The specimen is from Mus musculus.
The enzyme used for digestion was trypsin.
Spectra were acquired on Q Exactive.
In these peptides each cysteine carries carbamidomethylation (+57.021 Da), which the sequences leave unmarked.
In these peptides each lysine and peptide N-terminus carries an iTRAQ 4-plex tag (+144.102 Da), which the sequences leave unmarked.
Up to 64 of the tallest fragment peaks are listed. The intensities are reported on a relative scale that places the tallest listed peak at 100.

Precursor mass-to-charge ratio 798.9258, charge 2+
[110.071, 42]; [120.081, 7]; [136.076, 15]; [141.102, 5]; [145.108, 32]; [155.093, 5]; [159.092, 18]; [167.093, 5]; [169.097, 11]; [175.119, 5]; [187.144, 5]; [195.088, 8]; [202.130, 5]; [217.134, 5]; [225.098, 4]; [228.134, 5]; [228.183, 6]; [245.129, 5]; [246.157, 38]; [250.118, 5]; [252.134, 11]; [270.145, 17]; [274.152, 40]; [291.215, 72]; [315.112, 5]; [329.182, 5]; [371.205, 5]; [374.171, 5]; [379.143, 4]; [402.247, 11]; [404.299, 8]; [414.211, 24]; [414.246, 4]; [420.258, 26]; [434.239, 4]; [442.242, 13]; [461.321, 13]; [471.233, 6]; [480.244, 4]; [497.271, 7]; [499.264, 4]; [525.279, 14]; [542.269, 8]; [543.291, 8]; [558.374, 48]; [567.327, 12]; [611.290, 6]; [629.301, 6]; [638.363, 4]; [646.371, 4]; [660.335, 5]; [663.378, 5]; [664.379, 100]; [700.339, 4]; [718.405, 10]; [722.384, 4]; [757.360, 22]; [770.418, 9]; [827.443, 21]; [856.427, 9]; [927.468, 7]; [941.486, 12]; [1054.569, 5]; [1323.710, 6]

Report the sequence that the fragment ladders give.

The precursor, m/z 798.9258 with charge state 2+, has neutral mass 1595.837 Da.

y series from the C-terminal end, starting value H2O + H+ (19.018):
y1 291.215: +272.197 = K(+144.10)
y2 420.258: +129.043 = E
y3 567.327: +147.069 = F
y4 664.379: +97.052 = P
y5 827.443: +163.064 = Y
y6 941.486: +114.043 = N
y7 1054.569: +113.083 = L/I
y? 1323.710: +269.141 = a gap, left open
From the last y ion to the intact peptide (MH+): 273.13 = E with the terminal +144.10

Beginning at a proton (1.007), read the b ions from the N-terminus:
b1 274.152: +273.145 = E with the terminal +144.10
b2 371.205: +97.053 = P
b3 442.242: +71.037 = A
b4 543.291: +101.049 = T
b6 770.418: +227.127 = a gap (could be A + R, or L/I + N, or Q + V, in either order)

The matching peptide is EPATINYPFEK; 1595.844 Da is its calculated mass. Note that the steps do not separate L from I.

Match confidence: high
What each peak is: 664.379 [y4+], 291.215 [y1+], 274.152 [b1+], 246.157 [a1+], 145.108 [intact tag], 420.258 [y2+], 827.443 [y5+], 270.145 [internal-PAT], 136.076 [immonium Y], 525.279 [b4-H2O+], 442.242 [b3+], 567.327 [y3+], 941.486 [y6+], 402.247 [y2-H2O+], 252.134 [internal-PAT-H2O], 169.097 [internal-PA], 770.418 [b6+], 543.291 [b4+], 497.271 [internal-PATIN], 120.081 [immonium F], 1323.710 [y10+], 245.129 [internal-PF], 374.171 [internal-PFE], 371.205 [b2+], 141.102 [internal-PA-CO], 329.182 [internal-TIN], 1054.569 [y7+], 217.134 [internal-PF-CO], 660.335 [internal-PATINY], 228.134 [internal-IN], 646.371 [y4-H2O+], 638.363 [b5-H2O+], 414.246 [a3+]